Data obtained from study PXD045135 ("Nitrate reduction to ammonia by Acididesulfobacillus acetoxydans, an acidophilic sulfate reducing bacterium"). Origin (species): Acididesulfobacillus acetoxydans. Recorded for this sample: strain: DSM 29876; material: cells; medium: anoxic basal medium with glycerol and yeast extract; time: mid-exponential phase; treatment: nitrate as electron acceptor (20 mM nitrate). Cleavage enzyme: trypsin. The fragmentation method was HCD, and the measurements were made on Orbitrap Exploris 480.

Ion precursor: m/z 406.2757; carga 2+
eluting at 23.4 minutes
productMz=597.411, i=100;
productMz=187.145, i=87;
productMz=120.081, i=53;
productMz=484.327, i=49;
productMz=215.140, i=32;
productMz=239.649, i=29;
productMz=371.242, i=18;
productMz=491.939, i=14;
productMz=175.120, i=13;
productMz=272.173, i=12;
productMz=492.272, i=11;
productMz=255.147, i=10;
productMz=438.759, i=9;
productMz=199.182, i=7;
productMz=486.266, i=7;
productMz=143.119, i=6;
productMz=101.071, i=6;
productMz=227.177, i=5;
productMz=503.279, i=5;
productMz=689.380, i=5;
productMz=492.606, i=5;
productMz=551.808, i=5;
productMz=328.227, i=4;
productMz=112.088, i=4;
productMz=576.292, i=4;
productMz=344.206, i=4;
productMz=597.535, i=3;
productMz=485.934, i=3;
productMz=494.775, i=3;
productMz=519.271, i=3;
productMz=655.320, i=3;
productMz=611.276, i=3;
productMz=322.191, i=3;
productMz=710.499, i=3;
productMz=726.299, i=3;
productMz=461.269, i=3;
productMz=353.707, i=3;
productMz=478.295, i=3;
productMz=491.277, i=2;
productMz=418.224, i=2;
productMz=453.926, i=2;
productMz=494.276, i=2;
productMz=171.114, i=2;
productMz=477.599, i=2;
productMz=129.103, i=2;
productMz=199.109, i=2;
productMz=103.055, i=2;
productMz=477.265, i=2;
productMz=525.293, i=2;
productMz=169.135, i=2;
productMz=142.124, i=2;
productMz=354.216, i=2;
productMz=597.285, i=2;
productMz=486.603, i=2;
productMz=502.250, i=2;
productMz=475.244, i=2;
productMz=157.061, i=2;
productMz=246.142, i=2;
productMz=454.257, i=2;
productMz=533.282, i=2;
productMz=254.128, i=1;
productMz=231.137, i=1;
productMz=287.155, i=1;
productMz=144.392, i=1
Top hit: TLLLVPR, probability 99%
Formula: C38H70N10O9 | Precursor error: +5.1 ppm | Bond coverage: 6 of 6 | Source protein: ABC transporter periplasmic binding domain protein (DEACI_4055, A0A8S0WIB7) | Location: 63-69 | Precursor neutral mass: 810.537 Da
Explained peaks: immonium R-17 = 112.088; y1 = 175.120; a2 = 187.145; LL-28 internal = 199.182; b2 = 215.140; LL internal = 227.177; y2-17 = 255.147; y2 = 272.173; b3 = 328.227; y3-17 = 354.216; y3 = 371.242; y4 = 484.327; y5 = 597.411; y6 = 710.499